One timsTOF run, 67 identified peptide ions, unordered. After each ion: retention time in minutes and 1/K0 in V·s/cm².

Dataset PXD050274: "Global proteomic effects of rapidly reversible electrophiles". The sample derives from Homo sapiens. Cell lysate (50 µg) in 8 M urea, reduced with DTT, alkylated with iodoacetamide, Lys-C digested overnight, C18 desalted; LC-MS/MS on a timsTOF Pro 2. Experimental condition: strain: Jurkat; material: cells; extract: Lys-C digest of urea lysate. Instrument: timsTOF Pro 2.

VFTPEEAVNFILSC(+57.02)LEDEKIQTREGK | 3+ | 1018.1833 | 55.0 min | 1.056
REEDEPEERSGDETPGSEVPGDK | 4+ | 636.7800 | 18.6 min | 0.879
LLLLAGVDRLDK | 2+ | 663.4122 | 36.9 min | 1.010
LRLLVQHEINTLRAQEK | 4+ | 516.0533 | 28.3 min | 0.829
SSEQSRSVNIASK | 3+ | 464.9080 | 15.7 min | 0.712
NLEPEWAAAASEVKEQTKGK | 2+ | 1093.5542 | 31.2 min | 1.267
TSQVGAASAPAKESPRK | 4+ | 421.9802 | 13.8 min | 0.718
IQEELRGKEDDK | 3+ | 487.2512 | 14.7 min | 0.729
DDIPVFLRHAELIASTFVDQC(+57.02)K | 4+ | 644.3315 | 51.4 min | 0.887
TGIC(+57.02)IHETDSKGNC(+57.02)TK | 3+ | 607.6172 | 17.2 min | 0.831
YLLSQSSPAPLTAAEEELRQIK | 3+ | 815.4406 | 42.4 min | 1.058
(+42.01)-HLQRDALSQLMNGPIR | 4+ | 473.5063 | 24.3 min | 0.794
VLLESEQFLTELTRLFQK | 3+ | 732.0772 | 54.8 min | 0.952
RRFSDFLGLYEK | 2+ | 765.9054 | 33.6 min | 0.971
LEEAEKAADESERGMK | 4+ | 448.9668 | 18.5 min | 0.780
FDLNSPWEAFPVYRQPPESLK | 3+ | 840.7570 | 43.5 min | 0.941
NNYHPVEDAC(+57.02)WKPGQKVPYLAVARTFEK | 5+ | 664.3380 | 32.4 min | 0.949
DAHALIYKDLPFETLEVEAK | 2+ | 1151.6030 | 40.3 min | 1.259
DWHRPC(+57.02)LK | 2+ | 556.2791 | 20.5 min | 0.856
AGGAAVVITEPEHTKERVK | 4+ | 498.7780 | 19.8 min | 0.794
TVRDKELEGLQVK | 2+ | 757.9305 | 22.4 min | 1.024
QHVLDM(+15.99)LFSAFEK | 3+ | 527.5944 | 42.5 min | 0.784
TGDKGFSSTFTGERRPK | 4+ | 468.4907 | 19.2 min | 0.726
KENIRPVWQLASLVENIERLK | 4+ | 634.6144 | 46.0 min | 0.902
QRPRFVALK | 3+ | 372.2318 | 20.0 min | 0.717
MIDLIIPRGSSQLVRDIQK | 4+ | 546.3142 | 37.0 min | 0.797
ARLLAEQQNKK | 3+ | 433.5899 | 13.5 min | 0.737
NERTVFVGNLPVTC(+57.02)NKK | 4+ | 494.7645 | 26.7 min | 0.812
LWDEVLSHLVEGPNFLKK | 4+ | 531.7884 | 45.6 min | 0.794
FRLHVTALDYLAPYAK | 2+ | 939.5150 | 38.7 min | 1.138
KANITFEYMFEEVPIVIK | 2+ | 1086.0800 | 47.0 min | 1.225
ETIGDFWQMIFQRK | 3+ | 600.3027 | 49.8 min | 0.831
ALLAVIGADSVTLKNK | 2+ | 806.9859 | 35.7 min | 1.097
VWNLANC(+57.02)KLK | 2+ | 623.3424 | 27.8 min | 0.954
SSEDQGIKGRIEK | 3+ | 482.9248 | 16.5 min | 0.750
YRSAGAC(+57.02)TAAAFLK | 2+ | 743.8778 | 27.2 min | 0.995
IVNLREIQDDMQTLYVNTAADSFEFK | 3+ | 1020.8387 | 50.0 min | 1.122
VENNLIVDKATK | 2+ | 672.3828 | 22.1 min | 0.958
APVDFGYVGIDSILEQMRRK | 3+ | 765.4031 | 45.0 min | 0.940
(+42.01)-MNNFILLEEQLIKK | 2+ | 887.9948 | 51.6 min | 1.151
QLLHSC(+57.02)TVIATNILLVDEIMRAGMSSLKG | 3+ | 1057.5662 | 54.3 min | 1.226
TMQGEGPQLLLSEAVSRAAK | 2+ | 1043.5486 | 38.9 min | 1.238
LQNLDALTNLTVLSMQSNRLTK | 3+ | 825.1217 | 43.3 min | 1.056
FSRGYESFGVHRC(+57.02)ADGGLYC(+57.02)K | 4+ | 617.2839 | 24.5 min | 0.878
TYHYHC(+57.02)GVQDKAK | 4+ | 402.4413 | 13.2 min | 0.722
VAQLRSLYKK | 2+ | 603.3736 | 19.7 min | 0.916
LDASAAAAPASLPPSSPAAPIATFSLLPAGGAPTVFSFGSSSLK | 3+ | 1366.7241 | 53.6 min | 1.263
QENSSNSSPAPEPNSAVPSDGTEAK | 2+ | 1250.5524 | 21.5 min | 1.218
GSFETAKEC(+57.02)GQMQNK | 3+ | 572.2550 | 18.1 min | 0.805
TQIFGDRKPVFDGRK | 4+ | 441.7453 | 23.1 min | 0.731
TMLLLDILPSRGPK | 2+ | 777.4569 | 42.5 min | 1.050
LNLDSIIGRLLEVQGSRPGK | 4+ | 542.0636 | 46.8 min | 0.785
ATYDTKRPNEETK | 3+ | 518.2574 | 13.3 min | 0.746
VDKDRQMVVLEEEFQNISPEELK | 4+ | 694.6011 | 40.5 min | 0.878
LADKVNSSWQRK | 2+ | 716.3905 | 18.1 min | 0.977
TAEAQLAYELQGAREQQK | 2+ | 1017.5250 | 29.3 min | 1.209
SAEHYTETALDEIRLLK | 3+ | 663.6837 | 36.0 min | 0.924
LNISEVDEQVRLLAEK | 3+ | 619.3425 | 39.5 min | 0.865
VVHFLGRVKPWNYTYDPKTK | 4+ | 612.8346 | 28.6 min | 0.866
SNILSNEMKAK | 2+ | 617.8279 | 22.8 min | 0.939
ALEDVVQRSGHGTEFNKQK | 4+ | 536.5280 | 22.4 min | 0.811
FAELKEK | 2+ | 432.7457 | 17.8 min | 0.784
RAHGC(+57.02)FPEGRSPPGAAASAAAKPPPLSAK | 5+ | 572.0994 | 22.1 min | 0.948
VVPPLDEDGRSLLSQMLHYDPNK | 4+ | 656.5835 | 43.8 min | 0.904
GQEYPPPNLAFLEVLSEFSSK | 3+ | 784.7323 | 56.3 min | 0.898
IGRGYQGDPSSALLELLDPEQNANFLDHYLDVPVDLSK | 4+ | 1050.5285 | 54.5 min | 0.982
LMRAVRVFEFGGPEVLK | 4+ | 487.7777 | 35.7 min | 0.800